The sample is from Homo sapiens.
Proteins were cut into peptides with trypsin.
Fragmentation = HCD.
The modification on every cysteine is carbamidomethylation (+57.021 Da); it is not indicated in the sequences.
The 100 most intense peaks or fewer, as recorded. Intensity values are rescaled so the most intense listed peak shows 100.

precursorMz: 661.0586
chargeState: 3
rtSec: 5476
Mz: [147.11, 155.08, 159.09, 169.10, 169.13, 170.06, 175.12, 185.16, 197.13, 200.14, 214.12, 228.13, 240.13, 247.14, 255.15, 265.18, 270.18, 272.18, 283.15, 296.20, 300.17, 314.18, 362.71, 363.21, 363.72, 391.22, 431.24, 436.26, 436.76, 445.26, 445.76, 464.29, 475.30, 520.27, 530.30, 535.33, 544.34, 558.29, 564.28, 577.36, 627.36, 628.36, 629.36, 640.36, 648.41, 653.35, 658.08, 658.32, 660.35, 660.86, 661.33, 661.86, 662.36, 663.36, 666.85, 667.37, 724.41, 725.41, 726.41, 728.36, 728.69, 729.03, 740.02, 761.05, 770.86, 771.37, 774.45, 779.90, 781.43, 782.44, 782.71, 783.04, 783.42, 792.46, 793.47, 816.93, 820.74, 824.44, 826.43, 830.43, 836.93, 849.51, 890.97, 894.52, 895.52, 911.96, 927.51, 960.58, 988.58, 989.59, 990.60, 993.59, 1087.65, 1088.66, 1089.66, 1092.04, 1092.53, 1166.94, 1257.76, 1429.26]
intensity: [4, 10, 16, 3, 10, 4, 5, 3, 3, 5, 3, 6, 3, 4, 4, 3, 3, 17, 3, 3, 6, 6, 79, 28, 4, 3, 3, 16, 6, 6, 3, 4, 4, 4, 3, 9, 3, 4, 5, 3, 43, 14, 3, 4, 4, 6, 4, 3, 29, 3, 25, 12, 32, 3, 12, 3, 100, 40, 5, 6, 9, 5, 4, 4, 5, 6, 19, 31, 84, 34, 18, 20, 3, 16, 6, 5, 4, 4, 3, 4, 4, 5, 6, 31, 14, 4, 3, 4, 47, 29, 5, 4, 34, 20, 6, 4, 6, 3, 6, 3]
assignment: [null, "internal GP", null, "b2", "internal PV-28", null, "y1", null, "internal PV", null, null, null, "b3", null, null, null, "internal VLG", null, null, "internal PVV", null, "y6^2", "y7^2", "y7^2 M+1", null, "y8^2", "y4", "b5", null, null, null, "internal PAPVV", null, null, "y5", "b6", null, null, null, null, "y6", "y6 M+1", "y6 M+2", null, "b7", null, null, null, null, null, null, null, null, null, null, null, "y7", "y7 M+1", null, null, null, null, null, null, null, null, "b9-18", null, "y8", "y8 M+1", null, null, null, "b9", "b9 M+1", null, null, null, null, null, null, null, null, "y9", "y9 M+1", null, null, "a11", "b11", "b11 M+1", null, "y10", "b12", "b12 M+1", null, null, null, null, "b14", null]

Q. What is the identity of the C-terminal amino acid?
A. It is arginine (R).

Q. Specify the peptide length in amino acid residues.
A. Residue count: 21.

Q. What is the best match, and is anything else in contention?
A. APAPVVLGSPVVLGPPVGQAR
Posterior probability: 0.99

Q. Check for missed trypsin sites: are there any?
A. No.